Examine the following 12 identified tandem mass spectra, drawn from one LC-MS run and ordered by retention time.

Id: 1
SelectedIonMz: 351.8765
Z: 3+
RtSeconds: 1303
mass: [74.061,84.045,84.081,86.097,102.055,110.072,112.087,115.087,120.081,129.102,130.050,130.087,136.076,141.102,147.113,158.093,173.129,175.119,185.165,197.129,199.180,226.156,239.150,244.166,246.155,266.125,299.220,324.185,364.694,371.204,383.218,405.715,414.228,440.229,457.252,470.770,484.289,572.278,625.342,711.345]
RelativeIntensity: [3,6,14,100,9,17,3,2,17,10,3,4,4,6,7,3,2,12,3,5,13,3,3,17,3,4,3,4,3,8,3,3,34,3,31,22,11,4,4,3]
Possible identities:
1) LLVRDPNAR: 0.99
Fragment assignments: {"L/I immonium": 86.10, "y7++": 414.23, "y4": 457.25, "y8++": 470.77, "a2": 199.18, "y1": 175.12, "int LVRD": 484.29, "int VRD": 371.20, "y5": 572.28, "R-NH3 immonium": 112.09, "y2": 246.16, "y6++": 364.69, "y7-NH3++": 405.72, "y4-NH3": 440.23, "y1-NH3": 158.09}

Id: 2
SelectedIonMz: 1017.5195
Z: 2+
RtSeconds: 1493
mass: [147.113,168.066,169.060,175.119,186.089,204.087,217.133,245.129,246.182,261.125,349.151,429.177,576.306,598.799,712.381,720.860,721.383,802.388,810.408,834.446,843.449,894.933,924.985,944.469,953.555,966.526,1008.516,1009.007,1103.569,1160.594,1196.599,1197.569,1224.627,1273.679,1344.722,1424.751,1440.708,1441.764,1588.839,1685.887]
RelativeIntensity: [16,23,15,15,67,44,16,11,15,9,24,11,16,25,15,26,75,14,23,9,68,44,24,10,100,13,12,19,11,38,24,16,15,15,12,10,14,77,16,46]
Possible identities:
1) GQYPFPALGHRPHGGTDVK: 0.99
Fragment assignments: {"y14": 1441.76, "y14++": 721.38, "y16++": 843.45, "b2": 186.09, "y16": 1685.89, "b17++": 894.93, "y11": 1160.59, "b13-H2O++": 720.86, "y17++": 924.99, "b3": 349.15, "y8": 810.41, "precursor-NH3++": 1009.01, "int PF-CO": 217.13, "y1": 147.11, "y15": 1588.84, "y6": 576.31, "y2": 246.18, "y12": 1273.68, "y14-H2O++": 712.38, "b2-NH3": 169.06, "b11": 1224.63, "y9": 966.53, "y13": 1344.72, "precursor-H2O++": 1008.52, "y10": 1103.57, "b4-NH3": 429.18, "int PF": 245.13, "b18++": 944.47, "y14-NH3": 1424.75, "y16-H2O++": 834.45, "int YP": 261.13}

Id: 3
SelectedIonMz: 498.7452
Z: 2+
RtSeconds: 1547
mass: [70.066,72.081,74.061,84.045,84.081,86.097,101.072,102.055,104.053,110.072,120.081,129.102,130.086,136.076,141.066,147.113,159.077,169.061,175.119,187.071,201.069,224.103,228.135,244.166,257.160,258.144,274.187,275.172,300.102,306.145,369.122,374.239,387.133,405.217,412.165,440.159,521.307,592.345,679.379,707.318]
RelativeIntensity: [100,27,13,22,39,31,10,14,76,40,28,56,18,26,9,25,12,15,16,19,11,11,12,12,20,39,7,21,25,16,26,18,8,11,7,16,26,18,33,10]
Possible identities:
1) EGMSAFVQK: 0.99
Fragment assignments: {"M immonium": 104.05, "y1-H2O": 129.10, "K-NH3 immonium": 84.08, "y2-NH3": 258.14, "y6": 679.38, "F immonium": 120.08, "V immonium": 72.08, "y4": 521.31, "y1": 147.11, "b3-H2O": 300.10, "E-H2O immonium": 84.05, "y2": 275.17, "y2-H2O": 257.16, "b2": 187.07, "y1-NH3": 130.09, "y3": 374.24, "y5": 592.35, "int SAF": 306.15, "b2-H2O": 169.06, "a1": 102.06, "a2": 159.08, "int VQ": 228.14, "int SAFV": 405.22, "Q immonium": 101.07, "b4-H2O": 387.13}

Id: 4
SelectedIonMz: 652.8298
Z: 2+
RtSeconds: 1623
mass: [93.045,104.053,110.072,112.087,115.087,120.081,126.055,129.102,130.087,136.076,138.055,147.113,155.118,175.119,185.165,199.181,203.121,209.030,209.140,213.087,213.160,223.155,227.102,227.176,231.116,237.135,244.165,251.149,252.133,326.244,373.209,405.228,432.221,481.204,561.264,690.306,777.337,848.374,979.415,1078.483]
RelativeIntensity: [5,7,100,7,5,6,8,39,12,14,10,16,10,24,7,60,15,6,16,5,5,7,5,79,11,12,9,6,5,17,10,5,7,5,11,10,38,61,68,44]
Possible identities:
1) LLVMASEEQER: 0.99
Fragment assignments: {"b2": 227.18, "y8": 979.42, "y7": 848.37, "a2": 199.18, "y9": 1078.48, "y6": 777.34, "y1": 175.12, "b3": 326.24, "int VM-CO": 203.12, "y4": 561.26, "int VM": 231.12, "y5": 690.31, "M immonium": 104.05, "y3": 432.22, "R-NH3 immonium": 112.09, "int LV-CO": 185.17, "int LV": 213.16, "y8-H2O++": 481.20}

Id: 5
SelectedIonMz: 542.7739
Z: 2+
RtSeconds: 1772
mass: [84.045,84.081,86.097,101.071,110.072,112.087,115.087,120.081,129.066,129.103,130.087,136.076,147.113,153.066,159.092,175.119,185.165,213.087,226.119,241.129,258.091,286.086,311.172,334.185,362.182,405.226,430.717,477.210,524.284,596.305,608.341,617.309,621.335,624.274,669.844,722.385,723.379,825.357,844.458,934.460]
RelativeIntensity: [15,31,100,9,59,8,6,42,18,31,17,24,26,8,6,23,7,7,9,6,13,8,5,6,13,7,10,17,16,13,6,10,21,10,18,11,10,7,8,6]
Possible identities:
1) (pyro)-QLHDFSNLK: 0.99
Fragment assignments: {"L/I immonium": 86.10, "H immonium": 110.07, "F immonium": 120.08, "y1-H2O": 129.10, "K-NH3 immonium": 84.08, "y1": 147.11, "b4": 477.21, "y1-NH3": 130.09, "a1": 84.05, "b3": 362.18, "b5": 624.27, "y7++": 430.72, "Q immonium": 101.07, "b7": 825.36, "a3": 334.19, "y5": 608.34}

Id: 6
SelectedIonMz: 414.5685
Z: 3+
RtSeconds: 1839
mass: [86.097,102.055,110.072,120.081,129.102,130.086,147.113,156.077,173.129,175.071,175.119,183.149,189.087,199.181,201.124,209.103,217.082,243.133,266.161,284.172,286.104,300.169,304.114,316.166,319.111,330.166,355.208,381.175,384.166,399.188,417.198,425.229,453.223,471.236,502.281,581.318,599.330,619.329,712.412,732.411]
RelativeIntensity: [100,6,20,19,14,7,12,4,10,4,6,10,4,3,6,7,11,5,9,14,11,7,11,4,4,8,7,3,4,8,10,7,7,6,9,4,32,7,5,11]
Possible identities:
1) LSSELLPFAHK: 0.99
Fragment assignments: {"L/I immonium": 86.10, "y5": 599.33, "H immonium": 110.07, "F immonium": 120.08, "y1-H2O": 129.10, "y2": 284.17, "y1": 147.11, "int SE": 217.08, "int SSE-H2O": 286.10, "int SSE": 304.11, "a2": 173.13, "b4": 417.20, "y4": 502.28, "y2-H2O": 266.16, "b4-H2O": 399.19, "int SEL": 330.17, "int AH": 209.10, "int PFAH": 453.22, "y1-NH3": 130.09, "y3": 355.21, "y5++": 300.17, "b2": 201.12, "E immonium": 102.06, "int EL": 243.13, "y6": 712.41, "int SE-CO": 189.09, "int PFA": 316.17, "int SS": 175.07}

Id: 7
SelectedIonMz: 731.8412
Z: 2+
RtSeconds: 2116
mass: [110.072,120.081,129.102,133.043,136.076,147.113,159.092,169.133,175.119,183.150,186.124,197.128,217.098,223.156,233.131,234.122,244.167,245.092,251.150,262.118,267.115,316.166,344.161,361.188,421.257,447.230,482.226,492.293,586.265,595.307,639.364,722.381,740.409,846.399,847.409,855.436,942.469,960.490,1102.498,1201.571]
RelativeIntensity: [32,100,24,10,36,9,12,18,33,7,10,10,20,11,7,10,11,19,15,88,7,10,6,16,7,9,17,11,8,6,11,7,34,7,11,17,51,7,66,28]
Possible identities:
1) FNVC(cam)SDTFAFVR: 0.99
Fragment assignments: {"F immonium": 120.08, "b2": 262.12, "y9": 1102.50, "y8": 942.47, "y6": 740.41, "y1": 175.12, "y10": 1201.57, "b2-NH3": 245.09, "y7": 855.44, "b3": 361.19, "y4": 492.29, "y5": 639.36, "a2": 234.12, "C(cam) immonium": 133.04, "y3": 421.26, "b3-NH3": 344.16}

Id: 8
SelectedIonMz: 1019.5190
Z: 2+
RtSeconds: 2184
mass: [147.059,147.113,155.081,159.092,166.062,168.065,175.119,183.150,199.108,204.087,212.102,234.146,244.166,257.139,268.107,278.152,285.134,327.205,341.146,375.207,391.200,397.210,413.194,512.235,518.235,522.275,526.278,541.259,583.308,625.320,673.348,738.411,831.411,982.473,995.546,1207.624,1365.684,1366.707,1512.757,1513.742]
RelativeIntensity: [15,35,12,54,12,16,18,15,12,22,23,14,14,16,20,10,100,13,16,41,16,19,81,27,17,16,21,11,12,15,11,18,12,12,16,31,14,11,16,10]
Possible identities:
1) FHQLFGTPDGSILIDYSK: 0.99
Fragment assignments: {"b2": 285.13, "b3": 413.19, "y1": 147.11, "y11": 1207.62, "y4": 512.24, "b4": 526.28, "y3": 397.21, "y6": 738.41, "y14": 1512.76, "y9": 995.55, "a2": 257.14, "y5": 625.32, "y2": 234.15, "y13": 1365.68, "int TP": 199.11, "b7": 831.41, "int PDGSIL": 583.31, "b5": 673.35}

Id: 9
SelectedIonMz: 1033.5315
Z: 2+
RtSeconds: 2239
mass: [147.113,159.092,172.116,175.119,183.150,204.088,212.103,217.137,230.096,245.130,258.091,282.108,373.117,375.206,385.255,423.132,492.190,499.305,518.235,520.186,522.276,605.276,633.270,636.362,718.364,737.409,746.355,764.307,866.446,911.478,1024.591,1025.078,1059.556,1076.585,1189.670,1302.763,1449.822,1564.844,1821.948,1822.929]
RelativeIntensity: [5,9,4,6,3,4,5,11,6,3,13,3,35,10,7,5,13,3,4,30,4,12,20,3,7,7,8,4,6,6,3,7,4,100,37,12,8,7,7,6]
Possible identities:
1) MIPC(cam)DFILPIETHNPIR: 0.99
Fragment assignments: {"y9": 1076.59, "y10": 1189.67, "int PC(cam)D": 373.12, "int PC(cam)DF": 520.19, "int PC(cam)DFI": 633.27, "int PC(cam)": 258.09, "y11": 1302.76, "a2": 217.14, "y12": 1449.82, "int PC(cam)DFIL": 746.36, "y3": 385.26, "y6": 737.41, "y15": 1821.95, "y13": 1564.84, "y1": 175.12, "y7": 866.45, "y15++": 911.48, "int PC(cam)-CO": 230.10, "int NP": 212.10, "int C(cam)DF": 423.13, "y9-NH3": 1059.56, "b6": 764.31, "y4": 499.31, "b2": 245.13, "y5": 636.36}

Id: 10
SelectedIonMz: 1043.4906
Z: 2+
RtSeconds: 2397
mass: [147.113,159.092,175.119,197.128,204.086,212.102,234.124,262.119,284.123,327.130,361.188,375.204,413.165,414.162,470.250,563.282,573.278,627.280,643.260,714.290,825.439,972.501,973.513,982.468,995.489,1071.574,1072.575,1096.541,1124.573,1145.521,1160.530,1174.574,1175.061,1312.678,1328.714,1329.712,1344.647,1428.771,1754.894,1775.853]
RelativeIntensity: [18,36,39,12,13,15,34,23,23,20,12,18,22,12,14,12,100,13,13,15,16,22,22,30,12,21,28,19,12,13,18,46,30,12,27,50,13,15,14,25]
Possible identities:
1) VPADETEALTTSLMGM(ox)FEK: 0.90
Fragment assignments: {"y1": 147.11, "y10": 1160.53, "y5": 627.28, "y12": 1344.65, "y9-CH4SO": 995.49, "b2": 197.13, "y5-CH4SO": 563.28}

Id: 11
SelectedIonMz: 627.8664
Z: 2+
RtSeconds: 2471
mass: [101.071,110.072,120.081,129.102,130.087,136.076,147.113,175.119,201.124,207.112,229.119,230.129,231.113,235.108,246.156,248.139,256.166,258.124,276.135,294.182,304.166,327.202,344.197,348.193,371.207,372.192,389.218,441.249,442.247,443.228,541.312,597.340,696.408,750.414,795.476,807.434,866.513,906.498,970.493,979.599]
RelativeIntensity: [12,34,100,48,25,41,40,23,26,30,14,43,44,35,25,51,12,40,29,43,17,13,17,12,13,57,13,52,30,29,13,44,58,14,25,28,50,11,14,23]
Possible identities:
1) QFIAVVGVFFK: 0.99
Fragment assignments: {"F immonium": 120.08, "y6": 696.41, "b3-NH3": 372.19, "y3": 441.25, "a2": 248.14, "y8": 866.51, "y1-H2O": 129.10, "y5": 597.34, "y2": 294.18, "y1": 147.11, "b2-H2O": 258.12, "b4-H2O": 442.25, "b4-NH3": 443.23, "b2": 276.14, "y7": 795.48, "y1-NH3": 130.09, "y9": 979.60, "int GVF": 304.17, "b3-H2O": 371.21, "int AVVG": 327.20, "b5-H2O": 541.31, "b3": 389.22, "a1": 101.07, "int VVG": 256.17}

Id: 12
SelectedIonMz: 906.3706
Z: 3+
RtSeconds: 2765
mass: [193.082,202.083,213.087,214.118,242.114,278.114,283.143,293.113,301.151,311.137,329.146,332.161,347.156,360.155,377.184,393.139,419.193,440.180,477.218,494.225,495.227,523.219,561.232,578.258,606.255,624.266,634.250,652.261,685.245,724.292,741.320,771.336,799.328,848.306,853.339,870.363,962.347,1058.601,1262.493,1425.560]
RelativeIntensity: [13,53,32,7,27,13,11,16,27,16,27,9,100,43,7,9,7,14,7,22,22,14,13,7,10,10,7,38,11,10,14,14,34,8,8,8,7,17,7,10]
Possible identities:
1) SNVYNYEYDNYFPDFYEFPGSS: 0.90
Fragment assignments: {"y4": 347.16, "b2": 202.08, "int FPD": 360.16, "int PDFYE": 652.26, "int PDFYEF": 799.33, "int PD": 213.09, "b3": 301.15, "y4-H2O": 329.15, "int PGS": 242.11, "y5": 494.23, "int YF": 311.14, "int YE": 293.11, "int FYE": 440.18, "int YFPD": 523.22, "b6": 741.32, "y2": 193.08, "int YN": 278.11, "b5-NH3": 561.23, "b3-H2O": 283.14, "b11": 1425.56, "b6-NH3": 724.29, "int YDN": 393.14, "b7": 870.36, "b7-NH3": 853.34, "b5": 578.26, "int NVY": 377.18, "int NV": 214.12, "b10": 1262.49}

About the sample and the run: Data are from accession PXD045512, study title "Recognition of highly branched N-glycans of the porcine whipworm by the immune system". The sample is from Trichuris suis. The proteins had been digested by trypsin. Tandem mass spectra were obtained on Q Exactive.